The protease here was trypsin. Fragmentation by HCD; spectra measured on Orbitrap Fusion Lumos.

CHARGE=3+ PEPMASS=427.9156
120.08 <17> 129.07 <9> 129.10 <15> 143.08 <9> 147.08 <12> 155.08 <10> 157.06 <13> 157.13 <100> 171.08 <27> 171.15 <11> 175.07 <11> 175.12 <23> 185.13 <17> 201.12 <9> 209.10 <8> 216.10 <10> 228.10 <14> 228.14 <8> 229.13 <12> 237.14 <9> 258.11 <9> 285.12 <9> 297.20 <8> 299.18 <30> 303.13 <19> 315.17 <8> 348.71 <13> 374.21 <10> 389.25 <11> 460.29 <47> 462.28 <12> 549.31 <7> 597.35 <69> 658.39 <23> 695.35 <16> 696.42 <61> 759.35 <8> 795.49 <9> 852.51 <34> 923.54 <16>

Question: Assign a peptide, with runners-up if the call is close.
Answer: AISSAGVVHAITR (confidence 99%)

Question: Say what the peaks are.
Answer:
m/z 157.13: a2
m/z 597.35: y5
m/z 696.42: y6
m/z 460.29: y4
m/z 852.51: y8
m/z 299.18: y5(2+)
m/z 175.12: y1
m/z 303.13: int SSAG
m/z 185.13: b2
m/z 923.54: y9
m/z 157.06: int SS-H2O
m/z 348.71: y6(2+)
m/z 147.08: int SS-CO
m/z 462.28: y9(2+)
m/z 175.07: int SS
m/z 389.25: y3
m/z 216.10: int SAG
m/z 201.12: int IS
m/z 237.14: int VH
m/z 129.07: int AG
m/z 795.49: y7
m/z 228.14: int AGV
m/z 209.10: int HA
m/z 315.17: int SAGV
m/z 549.31: y11(2+)

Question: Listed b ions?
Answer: b2.

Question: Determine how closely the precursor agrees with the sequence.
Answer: Error +3.8 ppm vs. calculated m/z 427.9140.

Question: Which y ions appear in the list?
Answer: y1, y3, y4, y5, y6, y7, y8, y9 and y11.